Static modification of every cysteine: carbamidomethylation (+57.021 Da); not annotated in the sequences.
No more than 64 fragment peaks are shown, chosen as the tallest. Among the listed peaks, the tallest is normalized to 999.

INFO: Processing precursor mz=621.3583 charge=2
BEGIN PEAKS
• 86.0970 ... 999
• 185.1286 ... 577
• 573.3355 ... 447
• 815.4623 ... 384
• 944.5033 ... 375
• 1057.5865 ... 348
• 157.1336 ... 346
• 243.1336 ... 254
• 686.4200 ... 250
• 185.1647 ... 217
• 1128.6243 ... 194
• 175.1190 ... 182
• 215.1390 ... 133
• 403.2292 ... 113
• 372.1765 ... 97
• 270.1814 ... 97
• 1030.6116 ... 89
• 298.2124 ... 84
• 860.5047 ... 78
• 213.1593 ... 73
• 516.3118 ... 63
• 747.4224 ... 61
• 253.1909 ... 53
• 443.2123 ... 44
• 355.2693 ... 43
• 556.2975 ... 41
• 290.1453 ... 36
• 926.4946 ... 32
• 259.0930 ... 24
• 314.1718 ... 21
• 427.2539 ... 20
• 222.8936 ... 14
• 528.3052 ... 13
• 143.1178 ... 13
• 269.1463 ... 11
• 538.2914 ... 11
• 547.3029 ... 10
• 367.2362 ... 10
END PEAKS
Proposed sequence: IALEELGIIDR
Confidence in the match: high, 99%
Chemical formula: C55H96N14O18; Calculated monoisotopic mass: 1240.7027 Da; Mass error: -0.5 ppm; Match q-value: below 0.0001; Observed mass: 1240.702 Da; Order not fixed by the main ion series: none
Identified fragments:
BEGIN PEAKS
• 86.0970 ... 999 = imm(L/I)
• 185.1286 ... 577 = b2+
• 573.3355 ... 447 = y5+
• 815.4623 ... 384 = y7+
• 944.5033 ... 375 = y8+
• 1057.5865 ... 348 = y9+
• 157.1336 ... 346 = a2+
• 243.1336 ... 254 = int LE
• 686.4200 ... 250 = y6+
• 185.1647 ... 217 = ?
• 1128.6243 ... 194 = y10+
• 175.1190 ... 182 = y1+
• 215.1390 ... 133 = int LE-CO
• 403.2292 ... 113 = y3+
• 372.1765 ... 97 = int LEE
• 270.1814 ... 97 = ?
• 1030.6116 ... 89 = ?
• 298.2124 ... 84 = b3+
• 860.5047 ... 78 = ?
• 213.1593 ... 73 = ?
• 516.3118 ... 63 = y4+
• 747.4224 ... 61 = ?
• 253.1909 ... 53 = ?
• 443.2123 ... 44 = int ALEE
• 355.2693 ... 43 = ?
• 556.2975 ... 41 = b5+
• 290.1453 ... 36 = y2+
• 926.4946 ... 32 = y8-H2O+
• 259.0930 ... 24 = int EE
• 314.1718 ... 21 = int ALE
• 427.2539 ... 20 = b4+
• 222.8936 ... 14 = ?
• 528.3052 ... 13 = a5+
• 143.1178 ... 13 = ?
• 269.1463 ... 11 = ?
• 538.2914 ... 11 = b5-H2O+
• 547.3029 ... 10 = ?
• 367.2362 ... 10 = ?
END PEAKS

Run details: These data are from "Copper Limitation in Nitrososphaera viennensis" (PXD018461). Species of origin: Nitrososphaera viennensis EN76. The sample: strain: EN76; material: cells; treatment: copper limitation (TETA chelator); time: 13 days; extract: TRIzol protein extract. Cleavage enzyme: trypsin. The mass spectrometer was Q Exactive Plus. Processing: isotope clusters collapsed and converted to charge 1; other peaks left as measured.